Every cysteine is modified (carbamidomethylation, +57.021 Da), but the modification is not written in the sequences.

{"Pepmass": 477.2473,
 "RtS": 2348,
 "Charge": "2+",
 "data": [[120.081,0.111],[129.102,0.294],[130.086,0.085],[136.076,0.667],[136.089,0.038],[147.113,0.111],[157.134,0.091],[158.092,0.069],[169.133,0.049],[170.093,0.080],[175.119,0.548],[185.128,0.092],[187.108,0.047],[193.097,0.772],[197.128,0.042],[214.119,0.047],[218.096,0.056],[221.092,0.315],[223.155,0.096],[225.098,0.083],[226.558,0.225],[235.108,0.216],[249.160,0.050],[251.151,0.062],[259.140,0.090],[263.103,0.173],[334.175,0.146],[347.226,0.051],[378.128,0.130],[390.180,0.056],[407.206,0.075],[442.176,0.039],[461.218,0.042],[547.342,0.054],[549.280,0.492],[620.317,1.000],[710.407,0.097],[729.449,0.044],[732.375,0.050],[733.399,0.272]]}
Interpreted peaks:
* 175.119 = y1+
* 407.206 = y3+
* 549.280 = y5+
* 620.317 = y6+
* 733.399 = y7+
* 221.092 = b2+
* 334.175 = b3+
* 158.092 = y1-NH3+
* 259.140 = y2-NH3+
* 390.180 = y3-NH3+
* 461.218 = y4-NH3+
* 193.097 = a2+
* 157.134 = IA-CO internal
* 185.128 = IA internal
* 214.119 = AAA internal
* 136.076 = imm(Y)
Candidate: GYIAAAMTR
Certainty: 0.99
Mods: none
Elemental formula: C41H68N12O12S
Explained intensity: 68%
Bonds covered: 5 of 8
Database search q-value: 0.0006
Taxon: Fervidobacterium pennivorans
Neutral mass: 952.480 Da
Residues whose order the peaks leave open: G1-Y2, M7-T8

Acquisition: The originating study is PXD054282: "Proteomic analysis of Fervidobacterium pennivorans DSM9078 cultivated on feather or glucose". The sample analysed here came from Fervidobacterium pennivorans DSM 9078. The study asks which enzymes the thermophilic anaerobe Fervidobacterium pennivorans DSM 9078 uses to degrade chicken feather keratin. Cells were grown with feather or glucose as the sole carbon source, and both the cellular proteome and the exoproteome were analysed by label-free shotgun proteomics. Experimental condition: strain: DSM 9078; genome: CP003260. Proteolysis was carried out with trypsin. These spectra were measured on Orbitrap Exploris 480.